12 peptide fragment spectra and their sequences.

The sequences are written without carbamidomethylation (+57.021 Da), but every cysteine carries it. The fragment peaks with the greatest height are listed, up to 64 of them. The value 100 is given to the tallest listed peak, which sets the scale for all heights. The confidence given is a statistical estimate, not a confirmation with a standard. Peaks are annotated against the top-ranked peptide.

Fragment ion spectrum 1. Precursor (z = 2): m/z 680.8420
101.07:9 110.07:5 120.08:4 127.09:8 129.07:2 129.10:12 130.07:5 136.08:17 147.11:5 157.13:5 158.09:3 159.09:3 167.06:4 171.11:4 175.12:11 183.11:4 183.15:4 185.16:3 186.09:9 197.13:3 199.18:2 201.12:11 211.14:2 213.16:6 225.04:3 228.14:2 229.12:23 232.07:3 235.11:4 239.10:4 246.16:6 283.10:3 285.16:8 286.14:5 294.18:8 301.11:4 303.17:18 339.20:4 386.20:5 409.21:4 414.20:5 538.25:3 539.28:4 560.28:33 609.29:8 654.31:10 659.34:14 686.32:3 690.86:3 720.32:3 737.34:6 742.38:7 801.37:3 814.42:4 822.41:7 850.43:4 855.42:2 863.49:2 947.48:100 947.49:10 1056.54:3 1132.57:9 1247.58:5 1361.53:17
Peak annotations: [(147.11, "y1 +K"), (294.18, "y2 +F"), (409.21, "y3 +D"), (538.25, "y4 +E"), (609.29, "y5 +A"), (737.34, "y6 +Q"), (850.43, "y7 +L"), (947.48, "y8 +P"), (1132.57, "y10 +GQ"), (1247.58, "y11 +D"), (229.12, "b2 +LD"), (286.14, "b3 +G"), (414.20, "b4 +Q"), (129.10, "y1-H2O"), (720.32, "y6-NH3"), (201.12, "a2"), (386.20, "a4"), (301.11, "int DGQ"), (339.20, "int QPL"), (539.28, "int PLQAE"), (654.31, "int PLQAED"), (101.07, "imm(Q)"), (120.08, "imm(F)")]
Potential peptides:
* LDGQPLQAEDFK: 99%

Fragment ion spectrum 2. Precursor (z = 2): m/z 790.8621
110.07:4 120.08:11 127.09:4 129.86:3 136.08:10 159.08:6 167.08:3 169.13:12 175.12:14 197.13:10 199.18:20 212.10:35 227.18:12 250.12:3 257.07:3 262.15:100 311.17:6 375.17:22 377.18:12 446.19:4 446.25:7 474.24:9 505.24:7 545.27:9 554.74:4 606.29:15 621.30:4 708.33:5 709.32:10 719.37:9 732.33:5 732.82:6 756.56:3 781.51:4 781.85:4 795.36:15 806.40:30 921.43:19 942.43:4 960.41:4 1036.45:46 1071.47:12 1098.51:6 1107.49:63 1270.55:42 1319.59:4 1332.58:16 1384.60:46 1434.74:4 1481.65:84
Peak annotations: [(175.12, "y1 +R"), (262.15, "y2 +S"), (1384.60, "y12"), (1481.65, "y13 +P"), (197.13, "b2 +VP"), (1319.59, "b12"), (732.33, "y13-H2O(2+)"), (732.82, "y13-NH3(2+)"), (169.13, "a2"), (781.85, "parent-H2O(2+)"), (136.08, "imm(Y)")]
Potential peptides:
* VPDYADDSLTQNSR: 85%

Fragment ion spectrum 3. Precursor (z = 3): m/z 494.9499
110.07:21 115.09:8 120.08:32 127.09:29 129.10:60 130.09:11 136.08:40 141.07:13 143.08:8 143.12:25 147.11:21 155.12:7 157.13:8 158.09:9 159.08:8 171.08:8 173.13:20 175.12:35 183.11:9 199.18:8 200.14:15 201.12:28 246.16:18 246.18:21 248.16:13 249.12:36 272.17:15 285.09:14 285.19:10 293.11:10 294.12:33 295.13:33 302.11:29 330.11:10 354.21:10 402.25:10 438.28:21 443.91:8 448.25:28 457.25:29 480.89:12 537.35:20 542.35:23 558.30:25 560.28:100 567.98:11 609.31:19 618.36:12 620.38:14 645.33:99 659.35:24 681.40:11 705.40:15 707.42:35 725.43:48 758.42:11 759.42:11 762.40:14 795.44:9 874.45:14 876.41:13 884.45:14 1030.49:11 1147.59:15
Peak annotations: [(175.12, "y1 +R"), (272.17, "y2 +P"), (457.25, "y4 +NA"), (558.30, "y5 +T"), (645.33, "y6 +S"), (758.42, "y7 +I"), (438.28, "b4"), (537.35, "b5 +V"), (725.43, "b7 +TS"), (158.09, "y1-NH3"), (620.38, "b6-H2O"), (707.42, "b7-H2O"), (354.21, "b7-H2O(2+)")]
Potential peptides:
* RPALVTSISTNAPR: 99%

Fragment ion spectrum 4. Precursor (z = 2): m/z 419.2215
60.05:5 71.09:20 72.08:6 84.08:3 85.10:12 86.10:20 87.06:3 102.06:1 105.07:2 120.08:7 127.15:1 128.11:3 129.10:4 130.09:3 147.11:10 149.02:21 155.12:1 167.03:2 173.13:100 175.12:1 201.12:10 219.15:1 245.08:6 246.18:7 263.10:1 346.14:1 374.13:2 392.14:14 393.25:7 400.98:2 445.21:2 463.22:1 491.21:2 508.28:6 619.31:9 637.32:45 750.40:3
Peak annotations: [(147.11, "y1 +K"), (246.18, "y2 +V"), (393.25, "y3 +F"), (508.28, "y4 +D"), (637.32, "y5 +E"), (750.40, "y6 +I"), (201.12, "b2 +SI"), (129.10, "y1-H2O"), (130.09, "y1-NH3"), (619.31, "y5-H2O"), (60.05, "a1"), (173.13, "a2"), (245.08, "int ED"), (263.10, "int DF"), (374.13, "int EDF-H2O"), (392.14, "int EDF"), (491.21, "int EDFV"), (72.08, "imm(V)"), (84.08, "imm(K-NH3)"), (86.10, "imm(L/I)"), (102.06, "imm(E)"), (120.08, "imm(F)")]
Potential peptides:
* SIEDFVK: 99%

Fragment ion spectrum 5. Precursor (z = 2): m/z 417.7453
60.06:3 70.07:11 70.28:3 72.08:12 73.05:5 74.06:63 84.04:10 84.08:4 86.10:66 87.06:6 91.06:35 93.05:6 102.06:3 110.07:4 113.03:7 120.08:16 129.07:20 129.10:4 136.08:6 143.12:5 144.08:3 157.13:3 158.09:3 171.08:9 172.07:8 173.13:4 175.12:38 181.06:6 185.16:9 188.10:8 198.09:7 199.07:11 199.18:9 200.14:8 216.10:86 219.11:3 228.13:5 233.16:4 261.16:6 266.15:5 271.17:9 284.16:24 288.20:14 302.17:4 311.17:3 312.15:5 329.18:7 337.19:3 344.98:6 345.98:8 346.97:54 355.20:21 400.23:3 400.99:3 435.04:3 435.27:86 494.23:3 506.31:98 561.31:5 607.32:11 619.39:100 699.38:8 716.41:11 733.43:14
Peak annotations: [(175.12, "y1 +R"), (288.20, "y2 +L"), (435.27, "y3 +F"), (506.31, "y4 +A"), (619.39, "y5 +L"), (733.43, "y6 +N"), (216.10, "b2 +TN"), (329.18, "b3 +L"), (158.09, "y1-NH3"), (271.17, "y2-NH3"), (716.41, "y6-NH3"), (198.09, "b2-H2O"), (199.07, "b2-NH3"), (311.17, "b3-H2O"), (312.15, "b3-NH3"), (74.06, "a1"), (188.10, "a2"), (200.14, "int NL-CO"), (219.11, "int AF"), (228.13, "int NL"), (86.10, "imm(L/I)"), (87.06, "imm(N)"), (120.08, "imm(F)")]
Potential peptides:
* TNLAFLR: 99%

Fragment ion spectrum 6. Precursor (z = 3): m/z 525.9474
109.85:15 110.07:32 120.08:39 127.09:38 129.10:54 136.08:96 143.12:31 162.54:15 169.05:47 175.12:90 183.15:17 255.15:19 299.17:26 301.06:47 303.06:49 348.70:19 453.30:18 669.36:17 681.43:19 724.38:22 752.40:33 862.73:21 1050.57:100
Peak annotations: [(175.12, "y1 +R"), (129.10, "b2(2+) +KK"), (299.17, "b5(2+) +PNE"), (348.70, "b6(2+) +V")]
Potential peptides:
* KKPNEVTVDM[Oxidation]SRR: 90%

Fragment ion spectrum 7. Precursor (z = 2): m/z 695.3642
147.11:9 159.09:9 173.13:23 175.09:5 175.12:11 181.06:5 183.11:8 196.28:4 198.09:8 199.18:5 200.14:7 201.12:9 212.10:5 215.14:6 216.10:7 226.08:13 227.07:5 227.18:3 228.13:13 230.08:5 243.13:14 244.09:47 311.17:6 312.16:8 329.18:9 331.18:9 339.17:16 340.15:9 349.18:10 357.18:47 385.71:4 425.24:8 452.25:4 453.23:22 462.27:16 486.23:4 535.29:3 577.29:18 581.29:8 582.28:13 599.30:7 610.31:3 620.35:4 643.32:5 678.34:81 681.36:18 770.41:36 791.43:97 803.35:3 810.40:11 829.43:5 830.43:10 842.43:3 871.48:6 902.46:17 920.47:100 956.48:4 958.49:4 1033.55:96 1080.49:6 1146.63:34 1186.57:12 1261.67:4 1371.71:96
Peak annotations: [(175.12, "y1 +R"), (349.18, "y3 +SS"), (462.27, "y4 +L"), (577.29, "y5 +D"), (678.34, "y6 +T"), (791.43, "y7 +I"), (920.47, "y8 +E"), (1033.55, "y9 +L"), (1146.63, "y10 +I"), (1261.67, "y11 +D"), (244.09, "b2 +QD"), (357.18, "b3 +I"), (599.30, "b5 +LE"), (331.18, "y3-H2O"), (902.46, "y8-H2O"), (226.08, "b2-H2O"), (227.07, "b2-NH3"), (339.17, "b3-H2O"), (340.15, "b3-NH3"), (452.25, "b4-H2O"), (453.23, "b4-NH3"), (581.29, "b5-H2O"), (582.28, "b5-NH3"), (216.10, "a2"), (329.18, "a3"), (173.13, "int LS-CO"), (183.11, "int LS-H2O"), (199.18, "int IL-CO"), (201.12, "int LS"), (215.14, "int IT"), (227.18, "int IL"), (243.13, "int LE")]
Potential peptides:
* QDILEITDLSSR: 99%

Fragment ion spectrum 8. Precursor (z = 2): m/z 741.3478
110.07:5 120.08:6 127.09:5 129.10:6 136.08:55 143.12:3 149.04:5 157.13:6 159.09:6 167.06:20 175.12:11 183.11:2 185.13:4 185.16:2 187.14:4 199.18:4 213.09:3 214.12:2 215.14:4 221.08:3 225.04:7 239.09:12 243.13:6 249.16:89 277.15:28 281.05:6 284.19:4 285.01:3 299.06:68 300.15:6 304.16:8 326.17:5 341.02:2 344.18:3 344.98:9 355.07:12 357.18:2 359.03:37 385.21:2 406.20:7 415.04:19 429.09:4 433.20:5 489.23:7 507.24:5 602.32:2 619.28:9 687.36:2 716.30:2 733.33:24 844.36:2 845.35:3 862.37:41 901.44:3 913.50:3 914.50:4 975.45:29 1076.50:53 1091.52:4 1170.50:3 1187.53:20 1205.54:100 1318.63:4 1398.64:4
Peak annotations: [(175.12, "y1 +R"), (304.16, "y2 +E"), (433.20, "y3 +E"), (619.28, "y4 +W"), (733.33, "y5 +N"), (862.37, "y6 +E"), (975.45, "y7 +L"), (1076.50, "y8 +T"), (1205.54, "y9 +E"), (1318.63, "y10 +I"), (277.15, "b2 +YI"), (406.20, "b3 +E"), (507.24, "b4 +T"), (716.30, "y5-NH3"), (844.36, "y6-H2O"), (1187.53, "y9-H2O"), (489.23, "b4-H2O"), (602.32, "b5-H2O"), (249.16, "a2"), (187.14, "int TL-CO"), (215.14, "int TL"), (243.13, "int IE"), (326.17, "int IET-H2O"), (344.18, "int IET"), (357.18, "int LEN"), (136.08, "imm(Y)"), (159.09, "imm(W)")]
Potential peptides:
* YIETLENWEER: 99%

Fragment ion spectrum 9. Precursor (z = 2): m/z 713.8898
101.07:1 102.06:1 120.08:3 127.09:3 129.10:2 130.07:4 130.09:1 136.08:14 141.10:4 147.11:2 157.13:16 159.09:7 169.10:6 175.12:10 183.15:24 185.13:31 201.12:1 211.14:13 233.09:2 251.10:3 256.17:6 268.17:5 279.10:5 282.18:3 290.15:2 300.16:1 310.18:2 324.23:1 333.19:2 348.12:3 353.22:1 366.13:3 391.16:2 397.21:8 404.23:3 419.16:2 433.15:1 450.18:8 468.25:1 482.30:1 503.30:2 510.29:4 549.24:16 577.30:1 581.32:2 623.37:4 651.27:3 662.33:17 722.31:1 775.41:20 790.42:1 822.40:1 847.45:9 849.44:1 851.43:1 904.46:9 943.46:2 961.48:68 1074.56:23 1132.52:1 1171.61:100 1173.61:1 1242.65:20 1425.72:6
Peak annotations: [(175.12, "y1 +R"), (290.15, "y2 +D"), (450.18, "y3 +C"), (549.24, "y4 +V"), (662.33, "y5 +L"), (775.41, "y6 +L"), (904.46, "y7 +E"), (961.48, "y8 +G"), (1074.56, "y9 +L"), (1171.61, "y10 +P"), (1242.65, "y11 +A"), (185.13, "b2 +AL"), (256.17, "b3 +A"), (353.22, "b4 +P"), (433.15, "y3-NH3"), (943.46, "y8-H2O"), (577.30, "y10-H2O(2+)"), (157.13, "a2"), (141.10, "int AP-CO"), (169.10, "int AP"), (183.15, "int PL-CO"), (211.14, "int PL"), (268.17, "int PLG"), (282.18, "int LAP"), (300.16, "int LGE"), (397.21, "int PLGE"), (510.29, "int PLGEL"), (623.37, "int PLGELL"), (102.06, "imm(E)")]
Potential peptides:
* ALAPLGELLVCDR: 99%

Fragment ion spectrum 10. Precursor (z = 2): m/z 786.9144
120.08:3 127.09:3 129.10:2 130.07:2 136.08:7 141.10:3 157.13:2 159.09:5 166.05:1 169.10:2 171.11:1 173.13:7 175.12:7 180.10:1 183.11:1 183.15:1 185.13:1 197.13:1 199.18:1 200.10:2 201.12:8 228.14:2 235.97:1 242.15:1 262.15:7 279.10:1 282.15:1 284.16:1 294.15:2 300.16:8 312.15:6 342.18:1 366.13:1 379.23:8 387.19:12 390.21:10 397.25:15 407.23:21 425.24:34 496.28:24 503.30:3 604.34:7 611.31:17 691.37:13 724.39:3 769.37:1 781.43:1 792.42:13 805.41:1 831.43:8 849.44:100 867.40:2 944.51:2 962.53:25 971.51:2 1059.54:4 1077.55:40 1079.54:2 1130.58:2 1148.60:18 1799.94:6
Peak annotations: [(175.12, "y1 +R"), (262.15, "y2 +S"), (390.21, "y3 +Q"), (503.30, "y4 +I"), (604.34, "y5 +T"), (691.37, "y6 +S"), (792.42, "y7 +T"), (849.44, "y8 +G"), (962.53, "y9 +I"), (1077.55, "y10 +D"), (1148.60, "y11 +A"), (312.15, "b3 +[Gln->pyro-Glu]-QIS"), (425.24, "b4 +L"), (496.28, "b5 +A"), (611.31, "b6 +D"), (724.39, "b7 +I"), (831.43, "y8-H2O"), (944.51, "y9-H2O"), (1059.54, "y10-H2O"), (1130.58, "y11-H2O"), (294.15, "b3-H2O"), (407.23, "b4-H2O"), (197.13, "a2"), (284.16, "a3"), (397.25, "a4"), (157.13, "int LA-CO"), (171.11, "int IG"), (173.13, "int IS-CO"), (183.11, "int IS-H2O"), (185.13, "int LA"), (201.12, "int IS"), (242.15, "int IQ"), (300.16, "int LAD"), (387.19, "int SLAD")]
Potential peptides:
* [Gln->pyro-Glu]-QISLADIGTSTIQSR: 99%

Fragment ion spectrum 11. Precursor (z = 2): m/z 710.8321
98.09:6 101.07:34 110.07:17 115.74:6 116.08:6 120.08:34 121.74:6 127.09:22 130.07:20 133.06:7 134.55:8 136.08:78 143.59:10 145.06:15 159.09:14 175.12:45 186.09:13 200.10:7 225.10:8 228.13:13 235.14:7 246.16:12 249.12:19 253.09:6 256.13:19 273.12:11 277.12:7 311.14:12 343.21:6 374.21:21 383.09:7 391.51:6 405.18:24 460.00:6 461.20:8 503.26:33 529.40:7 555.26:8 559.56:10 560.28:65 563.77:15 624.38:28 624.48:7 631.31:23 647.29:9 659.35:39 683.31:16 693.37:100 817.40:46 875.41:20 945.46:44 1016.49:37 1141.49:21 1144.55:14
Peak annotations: [(175.12, "y1 +R"), (374.21, "y3 +AQ"), (503.26, "y4 +E"), (631.31, "y5 +Q"), (817.40, "y6 +W"), (945.46, "y7 +Q"), (1016.49, "y8 +A"), (1144.55, "y9 +Q"), (277.12, "b2 +FE"), (405.18, "b3 +Q"), (563.77, "y9-H2O(2+)"), (249.12, "a2"), (101.07, "imm(Q)"), (120.08, "imm(F)"), (159.09, "imm(W)")]
Potential peptides:
* FEQAQWQEAQR: 99%

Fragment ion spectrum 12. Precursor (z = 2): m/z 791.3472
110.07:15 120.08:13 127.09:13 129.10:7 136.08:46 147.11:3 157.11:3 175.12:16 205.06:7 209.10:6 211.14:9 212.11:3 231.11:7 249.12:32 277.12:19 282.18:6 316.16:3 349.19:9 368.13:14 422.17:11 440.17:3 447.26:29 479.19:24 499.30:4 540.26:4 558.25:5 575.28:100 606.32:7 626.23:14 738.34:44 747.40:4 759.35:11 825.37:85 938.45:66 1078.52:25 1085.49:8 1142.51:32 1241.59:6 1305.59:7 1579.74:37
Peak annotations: [(175.12, "y1 +R"), (349.19, "y3 +SS"), (575.28, "y5 +PE"), (738.34, "y6 +Y"), (825.37, "y7 +S"), (938.45, "y8 +L"), (1085.49, "y9 +M[Oxidation]"), (1142.51, "y10 +G"), (1305.59, "y11 +Y"), (277.12, "b2 +EF"), (440.17, "b3 +Y"), (157.11, "y1-H2O"), (558.25, "y5-NH3"), (1078.52, "y10-CH4SO"), (422.17, "b3-H2O"), (479.19, "b4-H2O"), (626.23, "b5-H2O"), (249.12, "a2"), (205.06, "int GM[Oxidation]"), (368.13, "int YGM[Oxidation]"), (120.08, "imm(F)"), (136.08, "imm(Y)")]
Potential peptides:
* EFYGM[Oxidation]LSYPESSR: 99%

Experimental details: Biological source: Pseudomonas aeruginosa BWHPSA046. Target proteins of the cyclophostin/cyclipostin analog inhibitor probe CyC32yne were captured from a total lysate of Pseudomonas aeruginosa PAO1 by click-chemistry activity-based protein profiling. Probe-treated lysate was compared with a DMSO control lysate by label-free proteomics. Cleaved with trypsin. Data were collected on Q Exactive Plus. Peaks come from MaxQuant's processed lists, in which most multiply charged fragments are given as 1+.